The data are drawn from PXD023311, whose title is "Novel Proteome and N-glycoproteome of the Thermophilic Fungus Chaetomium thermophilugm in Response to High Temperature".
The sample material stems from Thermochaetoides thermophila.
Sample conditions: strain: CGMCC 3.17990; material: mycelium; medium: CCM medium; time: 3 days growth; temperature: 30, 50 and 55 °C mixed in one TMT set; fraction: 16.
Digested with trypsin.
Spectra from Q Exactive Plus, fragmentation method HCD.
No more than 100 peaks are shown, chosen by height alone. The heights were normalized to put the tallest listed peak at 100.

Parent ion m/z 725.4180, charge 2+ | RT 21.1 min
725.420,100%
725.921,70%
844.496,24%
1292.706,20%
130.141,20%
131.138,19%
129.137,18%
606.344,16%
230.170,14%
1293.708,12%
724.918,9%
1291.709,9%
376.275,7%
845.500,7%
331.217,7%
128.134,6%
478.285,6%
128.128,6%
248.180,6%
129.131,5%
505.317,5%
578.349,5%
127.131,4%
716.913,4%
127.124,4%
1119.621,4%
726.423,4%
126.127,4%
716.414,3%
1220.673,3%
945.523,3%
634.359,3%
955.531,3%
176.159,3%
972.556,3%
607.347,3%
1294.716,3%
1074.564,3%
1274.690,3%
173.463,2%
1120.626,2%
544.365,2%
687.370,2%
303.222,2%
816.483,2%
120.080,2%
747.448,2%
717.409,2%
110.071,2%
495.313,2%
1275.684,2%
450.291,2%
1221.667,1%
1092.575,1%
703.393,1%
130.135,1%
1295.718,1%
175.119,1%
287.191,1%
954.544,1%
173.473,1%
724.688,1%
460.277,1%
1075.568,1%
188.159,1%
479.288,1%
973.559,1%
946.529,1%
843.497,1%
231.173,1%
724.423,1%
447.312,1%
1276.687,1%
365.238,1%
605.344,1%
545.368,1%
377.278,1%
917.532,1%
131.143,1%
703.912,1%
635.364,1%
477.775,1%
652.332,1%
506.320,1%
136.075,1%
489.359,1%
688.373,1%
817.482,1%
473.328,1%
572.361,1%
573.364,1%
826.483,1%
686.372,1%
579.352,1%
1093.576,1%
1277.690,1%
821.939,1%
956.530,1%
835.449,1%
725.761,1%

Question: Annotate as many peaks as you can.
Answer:
- y1, 376.275
- y2, 505.317
- y3, 634.359
- y4, 747.448
- y5, 844.496
- y6, 972.556
- y7, 1119.621
- b1, 331.217
- b2, 478.285
- b3, 606.344
- b4, 703.393
- b5, 816.483
- b6, 945.523
- b7, 1074.564
- y5-H2O, 826.483
- y6-H2O, 954.544
- y6-NH3, 955.531
- y6-H2O²⁺, 477.775
- b2-H2O, 460.277
- b4-NH3, 686.372
- a1, 303.222
- a2, 450.291
- a3, 578.349
- a6, 917.532
- precursor-H2O²⁺, 716.414
- precursor-NH3²⁺, 716.913
- precursor²⁺, 725.420
- imm F, 120.080
- cleaved tag, 230.170
- tag reporter, 126.127
- tag reporter, 127.124
- tag reporter, 127.131
- tag reporter, 128.128
- tag reporter, 128.134
- tag reporter, 129.131
- tag reporter, 129.137
- tag reporter, 130.135
- tag reporter, 130.141
- tag reporter, 131.138
- tag reporter, 131.143
- cleaved tag isotope, 231.173
- y1 isotope, 377.278
- b2 isotope, 479.288
- y2 isotope, 506.320
- a3 isotope, 579.352
- b3 isotope, 607.347
- y3 isotope, 635.364
- precursor-NH3²⁺ isotope, 717.409
- precursor²⁺ isotope, 725.921
- precursor²⁺ 2nd isotope, 726.423
- b5 isotope, 817.482
- y5 isotope, 845.500
- b6 isotope, 946.529
- y6-NH3 isotope, 956.530
- y6 isotope, 973.559
- b7 isotope, 1075.568
- y7 isotope, 1120.626

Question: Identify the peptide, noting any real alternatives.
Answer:
1. (+229.16)-TFQPLEQ(+0.98)K(+229.16) (confidence 99%)

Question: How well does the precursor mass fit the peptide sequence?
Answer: m/z (calc) = 725.4213; error = -4.6 ppm.

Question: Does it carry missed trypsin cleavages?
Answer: No missed cleavages.